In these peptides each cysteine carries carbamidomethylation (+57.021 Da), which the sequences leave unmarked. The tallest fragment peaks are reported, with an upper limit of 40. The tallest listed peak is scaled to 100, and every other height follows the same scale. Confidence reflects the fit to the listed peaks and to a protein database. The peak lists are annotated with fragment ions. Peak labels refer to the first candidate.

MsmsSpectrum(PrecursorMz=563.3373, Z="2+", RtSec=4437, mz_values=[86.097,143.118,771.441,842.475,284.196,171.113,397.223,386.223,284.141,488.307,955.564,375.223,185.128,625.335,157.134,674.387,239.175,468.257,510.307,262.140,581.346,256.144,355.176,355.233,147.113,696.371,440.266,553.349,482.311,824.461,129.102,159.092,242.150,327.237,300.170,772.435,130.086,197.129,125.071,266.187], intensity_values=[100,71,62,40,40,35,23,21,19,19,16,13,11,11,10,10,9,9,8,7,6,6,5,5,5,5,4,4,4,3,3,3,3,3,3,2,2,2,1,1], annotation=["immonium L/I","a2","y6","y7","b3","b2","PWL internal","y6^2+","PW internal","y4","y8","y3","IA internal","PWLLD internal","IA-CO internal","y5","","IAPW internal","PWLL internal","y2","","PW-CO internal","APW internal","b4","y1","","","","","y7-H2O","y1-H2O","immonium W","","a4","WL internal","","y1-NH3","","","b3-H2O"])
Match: GIIAPWLLDK - 0.99
Modified residues: none; Monoisotopic mass: 1124.6594 Da; Error: +0.6 ppm; Intensity explained: 93%; Bond coverage: 8 of 9; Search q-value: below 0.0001; Protein: Sec39 domain-containing protein (SMACR_04042, A0A8S8ZZ44); Location: 228-237; Taxon: Sordaria macrospora; Precursor neutral mass: 1124.660 Da

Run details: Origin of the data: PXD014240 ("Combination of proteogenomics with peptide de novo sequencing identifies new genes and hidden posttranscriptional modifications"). Organism(s): Sordaria macrospora. Sample conditions: strain: R19027 (wild type); genotype: wild type; genome: PRJNA391581; material: mycelium; time: 7 days; medium: BMM liquid medium; method: trypsin digestion, pH 8. Cleaved with trypsin.